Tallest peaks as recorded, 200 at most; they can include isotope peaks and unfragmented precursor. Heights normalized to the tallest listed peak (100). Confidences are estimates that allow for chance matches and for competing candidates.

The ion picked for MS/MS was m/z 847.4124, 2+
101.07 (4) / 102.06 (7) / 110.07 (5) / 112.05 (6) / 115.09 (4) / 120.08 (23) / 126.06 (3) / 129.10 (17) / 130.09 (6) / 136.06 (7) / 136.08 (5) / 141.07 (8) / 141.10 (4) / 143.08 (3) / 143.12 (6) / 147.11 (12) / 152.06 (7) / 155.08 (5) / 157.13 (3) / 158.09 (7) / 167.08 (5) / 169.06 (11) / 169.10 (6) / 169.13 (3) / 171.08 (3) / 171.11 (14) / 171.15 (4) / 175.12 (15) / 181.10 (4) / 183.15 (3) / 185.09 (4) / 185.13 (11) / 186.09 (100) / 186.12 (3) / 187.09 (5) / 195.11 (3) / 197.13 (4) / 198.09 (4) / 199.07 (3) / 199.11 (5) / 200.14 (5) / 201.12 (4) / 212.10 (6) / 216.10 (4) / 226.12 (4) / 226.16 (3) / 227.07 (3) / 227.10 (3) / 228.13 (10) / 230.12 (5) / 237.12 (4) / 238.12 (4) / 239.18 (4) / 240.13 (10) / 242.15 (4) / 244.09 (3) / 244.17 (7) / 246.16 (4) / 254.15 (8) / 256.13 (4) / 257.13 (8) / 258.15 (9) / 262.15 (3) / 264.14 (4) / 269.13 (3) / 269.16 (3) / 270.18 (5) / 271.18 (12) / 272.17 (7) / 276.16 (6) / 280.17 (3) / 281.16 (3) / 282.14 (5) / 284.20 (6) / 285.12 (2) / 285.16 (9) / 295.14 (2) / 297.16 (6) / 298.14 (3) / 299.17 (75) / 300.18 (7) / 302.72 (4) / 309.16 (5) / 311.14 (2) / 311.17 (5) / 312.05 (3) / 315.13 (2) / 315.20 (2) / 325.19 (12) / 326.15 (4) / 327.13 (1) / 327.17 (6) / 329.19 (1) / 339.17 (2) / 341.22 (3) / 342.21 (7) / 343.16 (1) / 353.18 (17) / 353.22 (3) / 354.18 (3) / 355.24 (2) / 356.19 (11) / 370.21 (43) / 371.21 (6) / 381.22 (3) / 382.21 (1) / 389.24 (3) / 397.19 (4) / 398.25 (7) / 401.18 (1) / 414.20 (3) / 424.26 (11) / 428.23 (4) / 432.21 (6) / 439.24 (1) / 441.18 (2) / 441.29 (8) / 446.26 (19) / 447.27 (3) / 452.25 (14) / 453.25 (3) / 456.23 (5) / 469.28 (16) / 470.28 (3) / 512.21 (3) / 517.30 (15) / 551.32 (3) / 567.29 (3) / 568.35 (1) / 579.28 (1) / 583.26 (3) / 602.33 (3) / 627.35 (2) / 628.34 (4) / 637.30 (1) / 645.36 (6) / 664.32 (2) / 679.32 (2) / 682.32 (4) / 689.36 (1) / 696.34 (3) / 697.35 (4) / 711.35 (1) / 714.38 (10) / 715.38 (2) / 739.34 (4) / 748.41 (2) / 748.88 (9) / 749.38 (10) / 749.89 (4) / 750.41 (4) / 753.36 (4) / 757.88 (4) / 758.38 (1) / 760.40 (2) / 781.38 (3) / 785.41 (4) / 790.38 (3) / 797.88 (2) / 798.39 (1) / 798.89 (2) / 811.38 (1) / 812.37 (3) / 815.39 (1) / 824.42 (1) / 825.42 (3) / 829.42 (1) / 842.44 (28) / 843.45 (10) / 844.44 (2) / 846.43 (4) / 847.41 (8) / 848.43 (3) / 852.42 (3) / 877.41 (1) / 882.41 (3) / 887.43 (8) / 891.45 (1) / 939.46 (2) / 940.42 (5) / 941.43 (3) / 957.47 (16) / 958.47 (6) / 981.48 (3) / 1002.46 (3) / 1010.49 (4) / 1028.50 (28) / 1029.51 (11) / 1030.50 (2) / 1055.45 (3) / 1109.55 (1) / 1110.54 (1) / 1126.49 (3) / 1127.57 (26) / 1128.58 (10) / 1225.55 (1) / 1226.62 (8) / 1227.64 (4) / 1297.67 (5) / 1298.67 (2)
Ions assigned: 147.11: y1; 276.16: y2; 389.24: y3; 446.26: y4; 517.30: y5; 645.36: y6; 812.37: y7; 940.42: y9; 1055.45: y10; 1126.49: y11; 1225.55: y12; 186.09: b2; 299.17: b3; 370.21: b4; 469.28: b5; 568.35: b6; 129.10: y1-H2O; 130.09: y1-NH3; 258.15: y2-H2O; 627.35: y6-H2O; 628.34: y6-NH3; 714.38: y7-H3PO4; 785.41: y8-H3PO4; 842.44: y9-H3PO4; 957.47: y10-H3PO4; 1028.50: y11-H3PO4; 1127.57: y12-H3PO4; 1297.67: y14-H3PO4; 169.06: b2-NH3; 281.16: b3-H2O; 282.14: b3-NH3; 353.18: b4-NH3; 452.25: b5-NH3; 551.32: b6-NH3; 158.09: a2; 271.18: a3; 342.21: a4; 441.29: a5; 847.41: precursor(2+); 143.12: internal AV-CO; 157.13: internal IA-CO; 171.11: internal AV; 185.13: internal IA; 200.14: internal NI-CO; 228.13: internal NI; 242.15: internal AGL; 244.09: internal ADG; 257.13: internal QAG; 270.18: internal AVV; 284.20: internal IAV; 315.13: internal ADGA; 341.22: internal AVVA; 343.16: internal VADG; 101.07: immonium Q; 102.06: immonium E; 187.09: b2 13C; 300.18: b3 13C; 354.18: b4-NH3 13C; 371.21: b4 13C; 447.27: y4 13C; 453.25: b5-NH3 13C; 470.28: b5 13C; 715.38: y7-H3PO4 13C; 843.45: y9-H3PO4 13C; 958.47: y10-H3PO4 13C; 1029.51: y11-H3PO4 13C; 1128.58: y12-H3PO4 13C; 1298.67: y14-H3PO4 13C
Candidates, best first:
#1 ANIAVVADGAS(ph)QAGLEK, probability 0.99
Elemental formula: C68H117N20O28P | Monoisotopic mass: 1692.8084 Da | Error: +1.1 ppm | Share of listed intensity explained: 58% | Source protein: Cytochrome b-c1 complex subunit 2, mitochondrial (ucr-1, O60044) | Position in protein: 215-231 | Taxon: Neurospora crassa | Order not fixed by the main ion series: A1-N2, G9-A10

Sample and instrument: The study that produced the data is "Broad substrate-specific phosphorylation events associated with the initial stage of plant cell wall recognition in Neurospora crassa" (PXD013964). Source organism: Neurospora crassa. The sample: strain: FGSC 2489; genotype: wild type; medium: Vogel's salts, pre-grown on 2% sucrose; treatment: cellobiose; dose: 0.5%; time: 2 minute; extract: IMAC phosphopeptide enrichment. Digestion protease: trypsin. The mass spectrometer used for acquisition was Q Exactive.